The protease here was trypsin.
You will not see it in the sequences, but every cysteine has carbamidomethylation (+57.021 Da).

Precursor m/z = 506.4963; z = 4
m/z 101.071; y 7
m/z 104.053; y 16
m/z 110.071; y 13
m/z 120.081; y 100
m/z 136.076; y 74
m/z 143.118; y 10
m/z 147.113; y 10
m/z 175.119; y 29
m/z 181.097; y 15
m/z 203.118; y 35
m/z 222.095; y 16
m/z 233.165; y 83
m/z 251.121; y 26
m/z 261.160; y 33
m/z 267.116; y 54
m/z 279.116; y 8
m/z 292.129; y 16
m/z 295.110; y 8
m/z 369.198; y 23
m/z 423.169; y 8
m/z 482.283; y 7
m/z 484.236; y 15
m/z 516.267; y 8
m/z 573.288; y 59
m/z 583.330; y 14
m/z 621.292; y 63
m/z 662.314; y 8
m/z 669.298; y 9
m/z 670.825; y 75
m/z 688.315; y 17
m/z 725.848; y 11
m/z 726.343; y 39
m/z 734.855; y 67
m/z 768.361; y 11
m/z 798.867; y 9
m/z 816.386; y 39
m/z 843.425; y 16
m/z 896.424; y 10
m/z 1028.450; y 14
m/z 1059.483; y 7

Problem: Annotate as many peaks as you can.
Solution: Q immonium at 101.071; M immonium at 104.053; H immonium at 110.071; F immonium at 120.081; Y immonium at 136.076; y(1)+ at 175.119; a(2)+ at 233.165; internal FM-CO at 251.121; b(2)+ at 261.160; internal MY-CO at 267.116; internal FM at 279.116; internal YQ at 292.129; internal MY at 295.110; y(3)+ at 369.198; internal MYQ at 423.169; y(4)+ at 516.267; y(5)+ at 573.288; y(11)++ at 621.292; y(12)-NH3++ at 662.314; y(12)++ at 670.825; y(6)+ at 688.315; b(12)++ at 725.848; y(13)-NH3++ at 726.343; y(13)++ at 734.855; y(14)++ at 816.386; y(9)+ at 1028.450

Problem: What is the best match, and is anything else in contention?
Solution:
- LFMYQVGRPNEN(+0.98)GFGHR	99%